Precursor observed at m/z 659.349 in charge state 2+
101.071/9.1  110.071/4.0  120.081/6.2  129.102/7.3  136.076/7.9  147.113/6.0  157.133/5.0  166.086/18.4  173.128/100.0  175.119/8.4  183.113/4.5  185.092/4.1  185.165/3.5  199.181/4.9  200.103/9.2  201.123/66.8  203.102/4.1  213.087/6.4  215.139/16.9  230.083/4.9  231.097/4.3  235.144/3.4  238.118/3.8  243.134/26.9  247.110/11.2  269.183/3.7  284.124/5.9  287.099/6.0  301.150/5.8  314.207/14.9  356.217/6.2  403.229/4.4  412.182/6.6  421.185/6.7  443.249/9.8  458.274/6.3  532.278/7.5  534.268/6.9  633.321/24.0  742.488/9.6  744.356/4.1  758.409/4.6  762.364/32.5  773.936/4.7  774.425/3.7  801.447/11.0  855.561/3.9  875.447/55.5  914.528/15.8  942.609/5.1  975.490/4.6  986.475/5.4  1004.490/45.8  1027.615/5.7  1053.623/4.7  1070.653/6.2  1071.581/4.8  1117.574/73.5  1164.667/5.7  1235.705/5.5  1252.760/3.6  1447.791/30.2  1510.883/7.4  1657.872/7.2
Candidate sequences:
#1 TVLELETELS[+27.9949]R | 90%
Mods: formylation on S10
Calculated monoisotopic mass: 1316.6824 Da
Matched intensity: 63%
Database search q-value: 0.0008
Precursor neutral mass: 1316.683 Da
Order not fixed by the main ion series: T1-V2, L9-S10
Matched peaks:
* 173.128 = a2
* 1117.574 = y9
* 201.123 = b2
* 875.447 = y7
* 1004.490 = y8
* 762.364 = y6
* 243.134 = internal-LE
* 633.321 = y5
* 215.139 = internal-LE-CO
* 314.207 = b3
* 443.249 = b4
* 175.119 = y1
* 532.278 = y4
* 213.087 = internal-ET-H2O
* 356.217 = internal-LEL
* 986.475 = y8-H2O
* 183.113 = b2-H2O
* 403.229 = y3
* 231.097 = internal-ET
* 203.102 = internal-ET-CO
* 744.356 = y6-H2O

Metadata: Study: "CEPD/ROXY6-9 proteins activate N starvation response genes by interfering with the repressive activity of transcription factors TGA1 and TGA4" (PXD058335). Species of origin: Arabidopsis thaliana. Recorded for this sample: strain: Col-0; material: root; treatment: biotin 150 µM, 1 h; extract: streptavidin pull-down of biotinylated proteins. The digesting enzyme was trypsin. MS/MS acquired on Q Exactive HF. Note that fragments of known charge are reported as if singly charged.